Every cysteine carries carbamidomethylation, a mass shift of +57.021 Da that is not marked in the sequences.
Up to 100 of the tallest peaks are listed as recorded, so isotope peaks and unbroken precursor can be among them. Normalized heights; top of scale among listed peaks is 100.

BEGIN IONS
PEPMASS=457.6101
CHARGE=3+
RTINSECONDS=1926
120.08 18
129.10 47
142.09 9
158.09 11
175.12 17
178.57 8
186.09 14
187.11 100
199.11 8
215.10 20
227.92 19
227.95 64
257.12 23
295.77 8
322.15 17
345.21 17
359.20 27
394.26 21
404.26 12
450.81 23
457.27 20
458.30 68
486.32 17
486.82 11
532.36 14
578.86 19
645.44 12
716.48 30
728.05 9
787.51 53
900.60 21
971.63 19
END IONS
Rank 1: DVNAAIAAIKTKR (99%)
Formula: C59H107N19O18
Calculated monoisotopic mass: 1369.8041 Da
Matched intensity: 56%
Bonds covered: 9 of 12
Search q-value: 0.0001
Observed mass: 1369.808 Da
Peak annotations: 158.09 (y1-NH3) | 175.12 (y1) | 186.09 (int(NA)) | 187.11 (a2) | 215.10 (b2) | 257.12 (int(NAA)) | 394.26 (y7²⁺) | 404.26 (y3) | 450.81 (y8²⁺) | 486.32 (y9²⁺) | 486.82 (y9²⁺ 13C) | 532.36 (y4) | 578.86 (y11²⁺) | 645.44 (y5) | 716.48 (y6) | 787.51 (y7) | 900.60 (y8) | 971.63 (y9)

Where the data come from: Species in the dataset: Mus musculus and Heterocephalus glaber. Sample conditions: extract: in-gel tryptic digest. Digestion of the proteins employed trypsin. The peptide ions were fragmented by HCD; the mass spectrometer was Orbitrap Exploris 480.